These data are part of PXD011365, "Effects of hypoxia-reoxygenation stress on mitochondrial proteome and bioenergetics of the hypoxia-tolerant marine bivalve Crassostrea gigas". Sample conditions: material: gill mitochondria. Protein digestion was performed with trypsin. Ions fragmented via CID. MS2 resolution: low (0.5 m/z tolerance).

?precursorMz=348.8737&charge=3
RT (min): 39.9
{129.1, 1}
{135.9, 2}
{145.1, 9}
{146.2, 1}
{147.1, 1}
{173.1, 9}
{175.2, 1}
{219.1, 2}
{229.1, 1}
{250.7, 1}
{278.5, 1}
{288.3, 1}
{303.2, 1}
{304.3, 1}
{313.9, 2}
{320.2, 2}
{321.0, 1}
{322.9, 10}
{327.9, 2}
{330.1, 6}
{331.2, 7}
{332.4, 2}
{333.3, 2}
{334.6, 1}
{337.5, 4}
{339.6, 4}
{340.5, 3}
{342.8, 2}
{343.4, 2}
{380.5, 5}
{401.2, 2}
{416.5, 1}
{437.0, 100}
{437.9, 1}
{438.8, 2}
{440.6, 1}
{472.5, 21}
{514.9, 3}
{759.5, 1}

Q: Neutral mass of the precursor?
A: Multiplying (m/z − 1.00728) by 3 gives a neutral mass of 1043.599 Da.

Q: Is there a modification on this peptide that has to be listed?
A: Negative.

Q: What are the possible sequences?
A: TAIDIDKLR (very strong, 99%)

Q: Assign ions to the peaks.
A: {"322.9": "y5^2", "380.5": "y6^2 +D", "437.0": "y7^2 +I", "472.5": "y8^2 +A", "173.1": "b2 +TA", "145.1": "a2"}